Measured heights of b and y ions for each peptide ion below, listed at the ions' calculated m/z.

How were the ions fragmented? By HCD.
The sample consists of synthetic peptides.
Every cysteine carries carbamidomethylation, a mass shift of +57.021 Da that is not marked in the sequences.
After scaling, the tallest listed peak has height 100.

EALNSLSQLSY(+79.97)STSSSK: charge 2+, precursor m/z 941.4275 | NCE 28
	147.113, 3 "y1"
	201.087, 21 "b2"
	234.145, 8 "y2"
	314.171, 10 "b3"
	321.177, 15 "y3"
	408.209, 19 "y4"
	428.214, 3 "b4"
	509.257, 8 "y5"
	515.246, 15 "b5"
	596.289, 30 "y6"
	628.330, 4 "b6"
	784.846, 4 "y14 2+"
	839.318, 21 "y7"
	841.388, 4 "y15 2+"
	843.421, 2 "b8"
	926.350, 77 "y8"
	1039.434, 54 "y9"
	1167.493, 7 "y10"
	1254.525, 100 "y11"
	1367.609, 24 "y12"
	1454.641, 25 "y13"
	1568.684, 9 "y14"

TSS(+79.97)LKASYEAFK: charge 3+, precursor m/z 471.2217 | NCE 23
	147.113, 28 "y1"
	189.087, 39 "b2"
	247.634, 3 "y4 2+"
	294.181, 10 "y2"
	299.136, 13 "b5 2+"
	329.166, 8 "y5 2+"
	365.218, 26 "y3"
	372.682, 3 "y6 2+"
	378.170, 6 "b7 2+"
	459.702, 4 "b8 2+"
	494.261, 38 "y4"
	524.223, 8 "b9 2+"
	528.790, 19 "y9 2+"
	612.289, 100 "y10 2+"
	655.805, 71 "y11 2+"
	657.324, 21 "y5"
	668.302, 6 "b6"
	744.356, 21 "y6"
	755.333, 5 "b7"
	815.393, 39 "y7"
	918.397, 4 "b8"
	1118.477, 4 "b10"

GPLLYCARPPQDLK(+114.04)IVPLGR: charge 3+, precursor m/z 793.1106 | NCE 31
	155.081, 23 "b2"
	175.119, 2 "y1"
	268.166, 33 "b3"
	381.250, 7 "b4"
	442.277, 10 "y4"
	448.787, 1 "y7 2+"
	505.329, 2 "y8 2+"
	541.346, 6 "y5"
	544.313, 3 "b5"
	654.430, 8 "y6"
	675.399, 2 "y11 2+"
	723.925, 19 "y12 2+"
	775.381, 1 "b7"
	801.976, 8 "y13 2+"
	837.494, 15 "y14 2+"
	862.451, 2 "b14 2+"
	896.568, 4 "y7"
	917.509, 50 "y15 2+"
	918.993, 3 "b15 2+"
	931.482, 10 "b8"
	999.041, 100 "y16 2+"
	1009.652, 9 "y8"
	1055.583, 42 "y17 2+"
	1112.125, 13 "y18 2+"
	1368.673, 1 "b12"
	1446.843, 3 "y12"

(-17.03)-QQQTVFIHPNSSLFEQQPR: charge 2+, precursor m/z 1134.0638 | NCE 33
	175.119, 3 "y1"
	240.098, 7 "b2"
	272.172, 10 "y2"
	368.156, 18 "b3"
	400.230, 4 "y3"
	469.204, 33 "b4"
	528.289, 12 "y4"
	568.273, 40 "b5"
	651.826, 6 "y11 2+"
	657.331, 5 "y5"
	715.341, 24 "b6"
	720.355, 13 "y12 2+"
	776.897, 1 "y13 2+"
	804.400, 5 "y6"
	828.425, 4 "b7"
	850.431, 4 "y14 2+"
	899.965, 2 "y15 2+"
	917.484, 3 "y7"
	965.484, 15 "b8"
	1004.516, 3 "y8"
	1091.548, 6 "y9"
	1205.591, 6 "y10"
	1302.644, 100 "y11"
	1439.703, 37 "y12"
	1552.787, 8 "y13"
	1699.855, 7 "y14"

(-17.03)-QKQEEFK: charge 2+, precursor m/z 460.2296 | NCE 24
	147.113, 67 "y1"
	240.134, 100 "b2"
	294.181, 99 "y2"
	340.666, 7 "y5 2+"
	368.193, 28 "b3"
	404.714, 4 "y6 2+"
	423.224, 60 "y3"
	497.235, 38 "b4"
	552.266, 73 "y4"
	626.278, 51 "b5"
	680.325, 79 "y5"
	773.346, 37 "b6"